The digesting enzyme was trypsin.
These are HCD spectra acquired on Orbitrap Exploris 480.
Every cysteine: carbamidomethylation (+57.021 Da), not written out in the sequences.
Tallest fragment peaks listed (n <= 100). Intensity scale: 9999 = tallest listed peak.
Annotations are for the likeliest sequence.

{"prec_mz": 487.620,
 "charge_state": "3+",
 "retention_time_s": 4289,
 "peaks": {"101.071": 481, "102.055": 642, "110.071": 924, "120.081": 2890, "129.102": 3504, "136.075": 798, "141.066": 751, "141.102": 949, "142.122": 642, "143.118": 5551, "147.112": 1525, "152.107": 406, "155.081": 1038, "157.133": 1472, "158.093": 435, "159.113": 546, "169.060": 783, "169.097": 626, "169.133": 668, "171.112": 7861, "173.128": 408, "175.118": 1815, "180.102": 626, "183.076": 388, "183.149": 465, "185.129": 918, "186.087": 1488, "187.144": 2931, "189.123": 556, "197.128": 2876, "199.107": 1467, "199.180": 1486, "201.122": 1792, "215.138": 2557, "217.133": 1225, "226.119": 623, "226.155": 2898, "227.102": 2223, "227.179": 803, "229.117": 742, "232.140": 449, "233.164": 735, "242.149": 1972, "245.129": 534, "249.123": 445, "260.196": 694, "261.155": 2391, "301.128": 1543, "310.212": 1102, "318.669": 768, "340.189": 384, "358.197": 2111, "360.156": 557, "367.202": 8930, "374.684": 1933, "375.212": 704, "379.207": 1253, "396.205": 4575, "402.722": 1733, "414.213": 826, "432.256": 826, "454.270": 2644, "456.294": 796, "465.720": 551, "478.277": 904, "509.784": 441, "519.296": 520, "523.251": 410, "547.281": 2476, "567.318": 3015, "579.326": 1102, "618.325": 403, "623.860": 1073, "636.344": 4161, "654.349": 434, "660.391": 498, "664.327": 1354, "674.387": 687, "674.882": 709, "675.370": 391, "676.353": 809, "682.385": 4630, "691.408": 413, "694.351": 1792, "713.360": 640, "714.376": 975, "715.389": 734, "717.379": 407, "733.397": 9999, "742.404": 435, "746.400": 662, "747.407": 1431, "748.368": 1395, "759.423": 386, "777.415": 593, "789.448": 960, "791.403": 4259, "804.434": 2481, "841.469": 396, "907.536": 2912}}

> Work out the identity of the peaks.
  175.12 y1
  456.29 y4
  682.39 y6
  907.54 y8
  454.27 y8++
  567.32 y10++
  623.86 y11++
  674.39 y12++
  215.14 b2
  158.09 y1-NH3
  509.78 y9-H2O++
  197.13 b2-H2O
  310.21 b3-H2O
  187.14 a2
  102.06 Imm-E

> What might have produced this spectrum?
LTLPEPKPEPIAR
Reliability: 99%
Also possible: n/a
Further peaks fit a co-eluting peptide: GIAPGTVFGR/2 at m/z 487.77, with b2 171.11, y2 232.14, b3 242.15, y3 379.21, y4 478.28, y5 579.33, y6 636.34, y7 733.40, y8 804.43